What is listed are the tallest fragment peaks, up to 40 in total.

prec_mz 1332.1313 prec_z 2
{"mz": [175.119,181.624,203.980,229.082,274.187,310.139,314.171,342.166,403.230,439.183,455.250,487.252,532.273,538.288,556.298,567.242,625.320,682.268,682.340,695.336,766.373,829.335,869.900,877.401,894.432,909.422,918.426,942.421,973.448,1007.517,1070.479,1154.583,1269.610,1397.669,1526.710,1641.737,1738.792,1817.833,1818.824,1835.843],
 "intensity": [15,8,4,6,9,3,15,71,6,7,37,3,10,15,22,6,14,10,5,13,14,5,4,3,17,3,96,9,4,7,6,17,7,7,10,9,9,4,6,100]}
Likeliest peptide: (+42.01)-ADLLTSGQPPDEQDFIQAYEEVR (99%)
Modifications: acetylation on the N-terminus | Mass error: +3.1 ppm | Explained intensity: 94% | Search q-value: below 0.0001 | Source protein: Plectin (LOC113834516, A0A9J7FKK2) | Residues whose order the peaks leave open: A1-D2, S6-Q8
Marked peaks:
1835.84 y_15
918.43 y_15 2+
342.17 b_3
455.25 b_4
556.30 b_5
894.43 y_7
1154.58 y_9
314.17 a_3
538.29 b_5-H2O
175.12 y_1
766.37 y_6
625.32 b_6-H2O
695.34 y_5
1526.71 y_12
532.27 y_4
682.27 internal-PPDEQD
1738.79 y_14
1641.74 y_13
274.19 y_2
1007.52 y_8
1397.67 y_11
439.18 internal-PPDE
1269.61 y_10
403.23 y_3
1818.82 y_15-NH3
567.24 internal-PPDEQ
229.08 b_2
682.34 b_7-H2O
973.45 y_16-H2O 2+
869.90 y_14 2+
1817.83 y_15-H2O
877.40 y_7-NH3
909.42 y_15-H2O 2+
310.14 internal-PPD

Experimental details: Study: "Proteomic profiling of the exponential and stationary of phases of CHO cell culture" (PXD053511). The analysed material came from Cricetulus griseus. Cells treated briefly with cycloheximide, pelleted, RIPA lysis with sonication, semi-automated SP3 tryptic digestion; nano-LC C18 (50 cm PepMap) 140 min gradient, Orbitrap Eclipse positive-mode DDA with HCD, Orbitrap MS2. The sample: strain: CHO-K1GS (non-antibody producing); material: cell pellet; medium: CD FortiCHO with 4 mM L-glutamine; treatment: cycloheximide before harvest; dose: 100 µg/ml for 5 min; time: 96 h (exponential phase). The proteins underwent trypsin digestion. Spectra from Orbitrap Eclipse, fragmentation method HCD.